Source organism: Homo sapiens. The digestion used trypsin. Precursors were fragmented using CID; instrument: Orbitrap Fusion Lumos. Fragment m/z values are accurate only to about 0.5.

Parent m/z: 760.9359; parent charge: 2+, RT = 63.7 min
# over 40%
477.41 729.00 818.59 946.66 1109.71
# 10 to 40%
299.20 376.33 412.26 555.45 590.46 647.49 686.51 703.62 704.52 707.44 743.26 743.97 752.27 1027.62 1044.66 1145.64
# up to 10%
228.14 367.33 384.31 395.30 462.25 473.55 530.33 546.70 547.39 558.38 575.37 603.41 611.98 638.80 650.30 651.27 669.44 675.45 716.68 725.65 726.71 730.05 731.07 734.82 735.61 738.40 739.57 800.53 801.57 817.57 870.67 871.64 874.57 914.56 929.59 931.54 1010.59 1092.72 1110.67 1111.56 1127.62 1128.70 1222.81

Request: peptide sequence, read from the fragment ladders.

At charge 2+, a precursor m/z of 760.9359 gives a neutral mass of 1519.857 Da.

Series: y; read from: C-terminus; start: water plus a proton (19.018):
y1 376.33: +357.31 = K(+229.16)
y2 477.41: +101.08 = T
y3 590.46: +113.05 = L/I
y4 704.52: +114.06 = N
y5 818.59: +114.07 = N
y6 946.66: +128.07 = Q
y7 1109.71: +163.05 = Y
y8 1222.81: +113.10 = L/I
MH+ - last y ion: 298.05 = residues not identified by this step

For the b series, read from the N-terminus and start from a proton (1.007):
b2 228.14: +227.13 = a mass that would fit A + R, or L/I + N, or Q + V
b3 299.20: +71.06 = A
b4 412.26: +113.06 = L/I
b5 575.37: +163.11 = Y
b7 817.57: +242.20 = a mass that would fit E + L/I, or N + Q
b8 931.54: +113.97 = N
b9 1044.66: +113.12 = L/I
b10 1145.64: +100.98 = T
MH+ - H2O - last b ion: 357.21 = K(+229.16)

Partial sequence: [227.13]ALYQNNLTK[TMT6plex]. L stands for leucine or isoleucine, which have the same mass.

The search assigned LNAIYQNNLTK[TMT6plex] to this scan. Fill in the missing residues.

227.13: LN, 227.127 by calculation
Total: 1519.856 Da calculated, 1519.857 Da from the precursor.

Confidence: 99%
Matched peaks: b(2) = 228.14 | b(3) = 299.20 | y(1) = 376.33 | a(4) = 384.31 | b(4)-NH3 = 395.30 | b(4) = 412.26 | y(2) = 477.41 | a(5) = 547.39 | y(7)^2 = 555.45 | b(5)-NH3 = 558.38 | b(5) = 575.37 | y(3) = 590.46 | y(8)^2 = 611.98 | y(9)^2 = 647.49 | a(6) = 675.45 | y(4)-H2O or b(6)-NH3 = 686.51 | y(4) = 704.52 | prec-H2O^2 = 752.27 | b(7) = 817.57 | y(5) = 818.59 | b(8)-NH3 = 914.56 | y(6)-NH3 = 929.59 | b(8) = 931.54 | y(6) = 946.66 | b(9)-NH3 = 1027.62 | b(9) = 1044.66 | y(7)-NH3 = 1092.72 | y(7) = 1109.71 | y(7) 13C = 1110.67 | b(10)-H2O = 1127.62 | b(10)-NH3 = 1128.70 | b(10) = 1145.64 | y(8) = 1222.81